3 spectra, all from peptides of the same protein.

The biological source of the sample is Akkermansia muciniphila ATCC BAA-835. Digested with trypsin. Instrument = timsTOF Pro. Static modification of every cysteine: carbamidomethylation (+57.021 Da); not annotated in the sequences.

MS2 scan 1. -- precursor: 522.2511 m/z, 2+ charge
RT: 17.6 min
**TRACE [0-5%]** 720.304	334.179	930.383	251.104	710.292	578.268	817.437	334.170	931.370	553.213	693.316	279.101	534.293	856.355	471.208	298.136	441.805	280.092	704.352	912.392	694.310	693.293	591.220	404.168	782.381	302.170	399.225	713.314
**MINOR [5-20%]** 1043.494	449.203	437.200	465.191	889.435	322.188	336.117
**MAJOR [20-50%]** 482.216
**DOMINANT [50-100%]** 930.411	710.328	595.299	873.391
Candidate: LGYDICFR
Chance of being right: 99%
Not ruled out: -
Annotation: 322.188 -> y2; 334.179 -> b3; 336.117 -> internal-GYD; 437.200 -> y6++; 449.203 -> b4; 465.191 -> y3-NH3; 482.216 -> y3; 578.268 -> y4-NH3; 595.299 -> y4; 693.293 -> y5-NH3; 710.328 -> y5; 856.355 -> y6-NH3; 873.391 -> y6; 912.392 -> y7-H2O; 930.411 -> y7; 1043.494 -> p

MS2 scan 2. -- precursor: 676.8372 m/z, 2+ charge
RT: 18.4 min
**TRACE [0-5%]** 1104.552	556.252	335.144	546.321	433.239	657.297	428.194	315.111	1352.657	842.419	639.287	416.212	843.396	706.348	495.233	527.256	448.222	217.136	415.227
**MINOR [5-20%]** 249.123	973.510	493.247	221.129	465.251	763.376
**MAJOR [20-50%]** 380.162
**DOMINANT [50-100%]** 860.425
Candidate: TFMIPGCIQTGK
Chance of being right: 99%
Not ruled out: -
Annotation: 221.129 -> a2; 249.123 -> b2; 315.111 -> internal-PGC; 380.162 -> b3; 415.227 -> y4-H2O; 416.212 -> y4-NH3; 428.194 -> internal-IPGC; 433.239 -> y4; 465.251 -> a4; 493.247 -> b4; 546.321 -> y5; 556.252 -> internal-PGCIQ; 657.297 -> internal-PGCIQT; 706.348 -> y6; 763.376 -> y7; 842.419 -> y8-H2O; 843.396 -> y8-NH3; 860.425 -> y8; 973.510 -> y9; 1104.552 -> y10; 1352.657 -> p

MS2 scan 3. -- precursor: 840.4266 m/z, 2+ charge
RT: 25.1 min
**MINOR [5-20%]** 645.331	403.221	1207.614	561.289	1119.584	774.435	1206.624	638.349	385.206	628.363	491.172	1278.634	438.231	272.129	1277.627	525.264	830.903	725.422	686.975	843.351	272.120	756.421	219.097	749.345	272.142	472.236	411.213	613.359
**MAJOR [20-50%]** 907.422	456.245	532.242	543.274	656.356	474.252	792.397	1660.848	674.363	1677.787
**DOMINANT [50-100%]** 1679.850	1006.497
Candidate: STTLASIVDFINQDR
Chance of being right: 90%
Not ruled out: -
Annotation: 272.120 -> b3-H2O; 385.206 -> b4-H2O; 403.221 -> b4; 456.245 -> b5-H2O; 474.252 -> b5; 532.242 -> y4; 543.274 -> b6-H2O; 561.289 -> b6; 645.331 -> y5; 656.356 -> b7-H2O; 674.363 -> b7; 792.397 -> y6; 907.422 -> y7; 1006.497 -> y8; 1119.584 -> y9; 1206.624 -> y10; 1277.627 -> y11; 1278.634 -> y11 M+1; 1679.850 -> p

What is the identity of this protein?
Twitching motility protein (Amuc_0165, B2ULW5).

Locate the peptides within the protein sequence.
LGYDICFR (97-104), STTLASIVDFINQDR (145-159), TFMIPGCIQTGK (307-318).

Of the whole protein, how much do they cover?
Residues covered: 35; residues in the protein: 360; coverage: 10%.